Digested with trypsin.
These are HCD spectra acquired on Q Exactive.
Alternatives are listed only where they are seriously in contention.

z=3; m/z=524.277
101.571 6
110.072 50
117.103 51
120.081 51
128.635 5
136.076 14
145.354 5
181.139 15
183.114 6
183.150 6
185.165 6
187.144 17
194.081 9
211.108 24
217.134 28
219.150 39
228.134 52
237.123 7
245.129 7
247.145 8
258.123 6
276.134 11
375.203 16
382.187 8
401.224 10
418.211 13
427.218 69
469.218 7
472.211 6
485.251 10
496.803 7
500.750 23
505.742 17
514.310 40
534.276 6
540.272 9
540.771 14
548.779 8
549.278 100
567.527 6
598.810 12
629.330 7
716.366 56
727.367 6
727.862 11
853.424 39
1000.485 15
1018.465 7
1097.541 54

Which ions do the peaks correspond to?
- 181.14: y1 +R(+6.02)
- 401.22: y3 +GY
- 514.31: y4 +L
- 629.33: y5 +D
- 716.37: y6 +S
- 853.42: y7 +H
- 427.22: y7++
- 1000.49: y8 +F
- 500.75: y8++
- 1097.54: y9 +P
- 549.28: y9++
- 598.81: y10++ +V
- 228.13: b2 +VQ
- 375.20: b3 +F
- 418.21: y7-H2O++
- 540.27: y9-H2O++
- 540.77: y9-NH3++
- 727.37: y12-H2O++
- 727.86: y12-NH3++
- 211.11: b2-NH3
- 217.13: PF-CO internal
- 219.15: FV-CO internal
- 245.13: PF internal
- 247.15: FV internal
- 276.13: QF internal
- 382.19: PFH internal
- 469.22: PFHS internal
- 110.07: Imm-H
- 120.08: Imm-F
- 136.08: Imm-Y

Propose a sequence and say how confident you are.
* VQFVPFHSDLGYR(+6.02) [secure]

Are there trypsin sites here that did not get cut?
No.

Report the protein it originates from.
Lysophosphatidylserine lipase ABHD12 (ABHD12, Q8N2K0), residues 359 to 371.

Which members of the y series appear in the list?
y1, y3, y4, y5, y6, y7, y8, y9 and y10.

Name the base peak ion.
The peak at m/z 549.278 is y9++: the last 9 residues (PFHSDLGYR), charge 2+.